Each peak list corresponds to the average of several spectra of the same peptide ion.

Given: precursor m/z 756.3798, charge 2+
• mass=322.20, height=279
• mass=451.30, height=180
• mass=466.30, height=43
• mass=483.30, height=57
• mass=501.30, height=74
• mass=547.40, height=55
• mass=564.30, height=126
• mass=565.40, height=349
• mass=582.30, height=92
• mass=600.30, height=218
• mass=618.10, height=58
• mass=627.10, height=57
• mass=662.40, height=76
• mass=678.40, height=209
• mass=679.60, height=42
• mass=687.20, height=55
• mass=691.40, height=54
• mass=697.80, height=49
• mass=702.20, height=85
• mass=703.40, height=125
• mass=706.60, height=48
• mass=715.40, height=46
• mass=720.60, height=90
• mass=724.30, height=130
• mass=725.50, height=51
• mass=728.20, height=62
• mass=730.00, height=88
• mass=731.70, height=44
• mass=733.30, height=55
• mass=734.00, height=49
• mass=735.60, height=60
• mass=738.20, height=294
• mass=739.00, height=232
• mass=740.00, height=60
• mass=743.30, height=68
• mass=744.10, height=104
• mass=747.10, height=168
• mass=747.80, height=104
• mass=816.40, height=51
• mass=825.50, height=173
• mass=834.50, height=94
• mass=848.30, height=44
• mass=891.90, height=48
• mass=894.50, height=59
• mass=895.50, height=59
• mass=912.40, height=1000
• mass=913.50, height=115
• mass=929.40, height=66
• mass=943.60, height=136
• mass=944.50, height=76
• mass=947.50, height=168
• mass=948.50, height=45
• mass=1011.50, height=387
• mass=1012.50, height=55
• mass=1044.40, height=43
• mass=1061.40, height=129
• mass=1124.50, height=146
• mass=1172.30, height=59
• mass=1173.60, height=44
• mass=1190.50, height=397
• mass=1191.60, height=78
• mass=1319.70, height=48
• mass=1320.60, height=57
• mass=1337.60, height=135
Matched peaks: y2 +FR 322.20, y3 +E 451.30, y4 +N 565.40, y5 +L 678.40, y6 +M(ox) 825.50, y7 +S 912.40, y8 +V 1011.50, y9 +L 1124.50, y11 2+ +AQ 662.40, b5 501.30, b6 +V 600.30, b7 +S 687.20, b8 +M(ox) 834.50, b9 +L 947.50, b10 +N 1061.40, b11 +E 1190.50, b12 +F 1337.60, y4-H2O 547.40, y7-H2O 894.50, b5-H2O 483.30, b6-H2O 582.30, b8-H2O 816.40, b9-H2O 929.40, b10-NH3 1044.40, b11-NH3 1173.60, b12-H2O 1319.70, b12-NH3 1320.60, y5 isotope 679.60, y7 isotope 913.50, b9 isotope 948.50, y8 isotope 1012.50, b11 isotope 1191.60
Match: STAQLVSM(ox)LNEFR (0.99)
Modifications: oxidation on M8
Formula: C64H106N18O22S
Monoisotopic mass: 1510.7450 Da
Share of listed intensity explained: 64%
Protein match: Uncharacterized protein C1F12.04c (SPAC1F12.04c, Q10346)
Position in protein: 37-49
Protein's organism: Schizosaccharomyces pombe
Residues whose order the peaks leave open: S1-T2, A3-Q4

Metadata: The biological material was derived from Schizosaccharomyces pombe. These are CID spectra. Fragments were measured at unit resolution, so match them within 0.5 m/z.